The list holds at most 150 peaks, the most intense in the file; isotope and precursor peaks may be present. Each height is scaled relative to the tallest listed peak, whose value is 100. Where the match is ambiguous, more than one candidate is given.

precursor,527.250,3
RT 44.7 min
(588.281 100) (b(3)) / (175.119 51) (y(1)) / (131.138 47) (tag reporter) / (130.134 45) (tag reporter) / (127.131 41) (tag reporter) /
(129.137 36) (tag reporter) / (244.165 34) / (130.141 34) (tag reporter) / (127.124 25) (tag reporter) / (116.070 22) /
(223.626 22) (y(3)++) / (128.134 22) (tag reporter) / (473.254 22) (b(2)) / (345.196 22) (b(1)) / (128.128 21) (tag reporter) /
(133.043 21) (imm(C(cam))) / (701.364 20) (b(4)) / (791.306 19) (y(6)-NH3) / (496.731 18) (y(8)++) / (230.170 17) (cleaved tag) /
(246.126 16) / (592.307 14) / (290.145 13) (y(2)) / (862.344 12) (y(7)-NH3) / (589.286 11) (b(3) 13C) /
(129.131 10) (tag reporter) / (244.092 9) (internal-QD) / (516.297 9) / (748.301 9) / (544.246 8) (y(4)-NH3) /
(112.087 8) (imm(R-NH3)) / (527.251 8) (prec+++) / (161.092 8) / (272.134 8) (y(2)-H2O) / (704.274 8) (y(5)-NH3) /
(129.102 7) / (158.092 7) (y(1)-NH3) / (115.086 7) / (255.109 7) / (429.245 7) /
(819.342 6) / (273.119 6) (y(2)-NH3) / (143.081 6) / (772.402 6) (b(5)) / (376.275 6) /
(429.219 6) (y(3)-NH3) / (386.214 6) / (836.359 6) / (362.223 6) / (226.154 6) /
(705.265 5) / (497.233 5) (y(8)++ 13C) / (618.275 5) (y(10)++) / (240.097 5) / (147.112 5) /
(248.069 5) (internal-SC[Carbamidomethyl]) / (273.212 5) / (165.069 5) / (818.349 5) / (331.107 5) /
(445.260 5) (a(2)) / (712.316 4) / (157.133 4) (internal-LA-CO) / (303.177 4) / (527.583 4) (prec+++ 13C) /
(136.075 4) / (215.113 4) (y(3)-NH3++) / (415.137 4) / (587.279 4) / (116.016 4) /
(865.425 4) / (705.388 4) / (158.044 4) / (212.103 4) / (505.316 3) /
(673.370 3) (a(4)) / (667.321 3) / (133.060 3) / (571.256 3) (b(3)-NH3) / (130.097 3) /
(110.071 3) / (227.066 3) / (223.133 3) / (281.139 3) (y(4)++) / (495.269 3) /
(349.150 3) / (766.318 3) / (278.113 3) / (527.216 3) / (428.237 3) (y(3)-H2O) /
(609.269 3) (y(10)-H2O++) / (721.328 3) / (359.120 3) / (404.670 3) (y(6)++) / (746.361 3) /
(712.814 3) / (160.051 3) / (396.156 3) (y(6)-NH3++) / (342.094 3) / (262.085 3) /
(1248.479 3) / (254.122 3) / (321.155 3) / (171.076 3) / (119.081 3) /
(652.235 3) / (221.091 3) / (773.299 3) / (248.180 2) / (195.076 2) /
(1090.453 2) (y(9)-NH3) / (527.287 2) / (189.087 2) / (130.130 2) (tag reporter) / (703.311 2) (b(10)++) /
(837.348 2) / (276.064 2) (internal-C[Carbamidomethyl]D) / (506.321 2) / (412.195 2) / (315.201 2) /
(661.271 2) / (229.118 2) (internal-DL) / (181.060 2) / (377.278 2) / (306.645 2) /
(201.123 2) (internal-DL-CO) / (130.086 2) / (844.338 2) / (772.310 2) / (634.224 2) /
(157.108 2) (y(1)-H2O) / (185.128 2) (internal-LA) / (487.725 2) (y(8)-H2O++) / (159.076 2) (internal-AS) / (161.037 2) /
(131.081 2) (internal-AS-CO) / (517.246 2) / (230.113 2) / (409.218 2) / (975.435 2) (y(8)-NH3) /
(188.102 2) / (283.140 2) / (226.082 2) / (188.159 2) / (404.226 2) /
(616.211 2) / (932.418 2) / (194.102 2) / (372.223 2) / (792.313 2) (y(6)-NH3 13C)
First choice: [TMT6plex]-DQDLASC[Carbamidomethyl]DRDR
How sure: 99%
Monoisotopic mass: 1578.7259 Da; Intensity explained: 67%; Bond coverage: 9 of 10; From protein: Putative RNA-binding protein Luc7-like 2 (LUC7L2, Q9Y383); Order not shown by the fragments: S6-C7

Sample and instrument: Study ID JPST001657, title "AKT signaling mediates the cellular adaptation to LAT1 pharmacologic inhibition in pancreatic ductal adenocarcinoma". The sample was obtained from Homo sapiens. Sample conditions: strain: MIA PaCa-2; material: cells. The digesting enzyme was trypsin. For these measurements the instrument was Q Exactive.